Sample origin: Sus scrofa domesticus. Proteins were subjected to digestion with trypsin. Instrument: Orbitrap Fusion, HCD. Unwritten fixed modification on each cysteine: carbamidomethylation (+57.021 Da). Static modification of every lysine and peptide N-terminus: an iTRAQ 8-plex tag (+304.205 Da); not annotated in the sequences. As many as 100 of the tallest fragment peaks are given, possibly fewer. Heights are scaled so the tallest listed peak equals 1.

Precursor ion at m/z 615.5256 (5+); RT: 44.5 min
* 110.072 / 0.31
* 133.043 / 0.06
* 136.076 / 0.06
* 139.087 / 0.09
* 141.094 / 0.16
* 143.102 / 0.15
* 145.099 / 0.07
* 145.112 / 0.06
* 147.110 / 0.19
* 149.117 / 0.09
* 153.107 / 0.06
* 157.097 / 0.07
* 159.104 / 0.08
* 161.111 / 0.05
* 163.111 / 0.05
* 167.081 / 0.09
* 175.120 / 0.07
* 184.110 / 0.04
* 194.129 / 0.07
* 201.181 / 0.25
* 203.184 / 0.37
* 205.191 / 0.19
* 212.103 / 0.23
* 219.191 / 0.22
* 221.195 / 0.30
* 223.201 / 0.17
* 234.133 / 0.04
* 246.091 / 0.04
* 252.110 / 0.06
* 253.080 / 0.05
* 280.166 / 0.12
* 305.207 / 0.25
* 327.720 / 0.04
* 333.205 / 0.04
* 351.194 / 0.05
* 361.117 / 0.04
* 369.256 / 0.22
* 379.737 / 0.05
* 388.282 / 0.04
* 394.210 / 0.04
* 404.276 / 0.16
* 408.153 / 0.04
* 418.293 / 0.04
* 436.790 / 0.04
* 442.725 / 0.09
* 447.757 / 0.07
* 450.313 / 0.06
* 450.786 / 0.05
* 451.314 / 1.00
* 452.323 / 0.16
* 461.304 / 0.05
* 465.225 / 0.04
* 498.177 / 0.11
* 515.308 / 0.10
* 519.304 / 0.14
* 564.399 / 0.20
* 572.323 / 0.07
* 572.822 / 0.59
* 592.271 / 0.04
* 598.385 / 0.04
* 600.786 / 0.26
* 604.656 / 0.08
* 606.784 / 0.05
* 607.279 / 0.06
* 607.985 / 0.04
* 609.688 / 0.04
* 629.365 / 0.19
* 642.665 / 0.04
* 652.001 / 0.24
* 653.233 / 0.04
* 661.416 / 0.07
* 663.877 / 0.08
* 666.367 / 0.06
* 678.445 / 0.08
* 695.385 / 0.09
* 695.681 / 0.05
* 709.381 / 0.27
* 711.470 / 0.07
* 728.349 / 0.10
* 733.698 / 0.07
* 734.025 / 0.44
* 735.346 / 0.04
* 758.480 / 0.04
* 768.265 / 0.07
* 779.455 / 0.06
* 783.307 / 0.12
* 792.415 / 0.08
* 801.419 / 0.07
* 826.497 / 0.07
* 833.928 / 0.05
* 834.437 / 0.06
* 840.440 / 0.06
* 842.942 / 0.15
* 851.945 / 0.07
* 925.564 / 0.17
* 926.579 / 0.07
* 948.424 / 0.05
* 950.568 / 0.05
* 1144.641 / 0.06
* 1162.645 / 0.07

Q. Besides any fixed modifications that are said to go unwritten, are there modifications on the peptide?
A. The answer is no.

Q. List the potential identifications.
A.
1. KYEDICPSTHNMDVPNIK [secure, 99%]

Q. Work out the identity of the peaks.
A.
- 451.314: y(1)
- 572.822: b(4)++
- 734.025: b(13)+++
- 110.072: immonium H
- 709.381: b(6)++
- 652.001: b(11)+++
- 369.256: b(1)++
- 564.399: y(2)
- 629.365: b(5)++
- 842.942: b(9)-H2O++
- 498.177: internal HNMD
- 515.308: b(3)++
- 678.445: y(3)
- 792.415: b(8)-H2O++
- 661.416: y(3)-NH3
- 851.945: b(9)++
- 801.419: b(8)++
- 136.076: immonium Y
- 133.043: immonium C(cam)
- 1144.641: b(4)
- 695.681: b(12)+++
- 450.786: b(2)++
- 379.737: y(4)-NH3++
- 758.480: y(4)-NH3
- 361.117: internal NMD

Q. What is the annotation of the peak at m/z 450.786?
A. m/z 450.786 is due to b(2)++, that is, the first 2 residues (KY), charge 2+.